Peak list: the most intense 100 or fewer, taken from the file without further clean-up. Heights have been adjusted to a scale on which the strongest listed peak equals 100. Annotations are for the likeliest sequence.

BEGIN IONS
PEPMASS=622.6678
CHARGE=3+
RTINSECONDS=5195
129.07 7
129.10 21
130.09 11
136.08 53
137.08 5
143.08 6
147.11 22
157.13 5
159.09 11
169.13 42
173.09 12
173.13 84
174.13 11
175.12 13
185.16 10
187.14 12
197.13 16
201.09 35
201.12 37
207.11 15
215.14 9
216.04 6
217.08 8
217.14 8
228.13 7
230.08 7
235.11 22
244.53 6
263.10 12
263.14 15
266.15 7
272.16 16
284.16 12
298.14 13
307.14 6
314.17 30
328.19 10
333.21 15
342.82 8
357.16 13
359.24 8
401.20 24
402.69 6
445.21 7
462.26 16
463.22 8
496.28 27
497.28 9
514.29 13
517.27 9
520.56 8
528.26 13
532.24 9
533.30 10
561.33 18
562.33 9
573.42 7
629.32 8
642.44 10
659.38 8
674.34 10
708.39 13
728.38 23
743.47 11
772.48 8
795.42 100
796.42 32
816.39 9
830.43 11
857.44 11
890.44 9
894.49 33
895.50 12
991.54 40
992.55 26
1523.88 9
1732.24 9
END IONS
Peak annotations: y7 (795.42) | a2 (173.13) | internal-PV-CO (169.13) | y9 (991.54) | b2 (201.12) | internal-AE (201.09) | y8 (894.49) | y7 iso1 (796.42) | internal-AEL (314.17) | y9 2+ (496.28) | y9 iso1 (992.55) | b4 (401.20) | b7 (728.38) | internal-SF (235.11) | y1 (147.11) | y1-H2O (129.10) | y5 (561.33) | y4 (462.26) | internal-PV (197.13) | b3 (272.16) | internal-SF-CO (207.11) | y3 (333.21) | y6 (708.39) | b5 (514.29) | y8 iso1 (895.50) | internal-AE-CO (173.09) | internal-PVS (284.16) | internal-DF (263.10) | y1-NH3 (130.09) | b8-H2O (857.44) | a2 iso1 (174.13) | internal-LVD (328.19) | y5 iso1 (562.33) | internal-ES (217.08) | internal-SFVE (463.22) | internal-PVS-H2O (266.15)
What it could be: {"TVAELVDFPVSFVESVK": "99%"}
Modified residues: none
Cleavages seen: 13 of 16
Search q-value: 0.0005
Precursor neutral mass: 1864.982 Da
Order taken from the database: T1-V2, V6-D7, S15-V16

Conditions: Proteins were proteolysed with trypsin. Spectra were acquired by HCD fragmentation.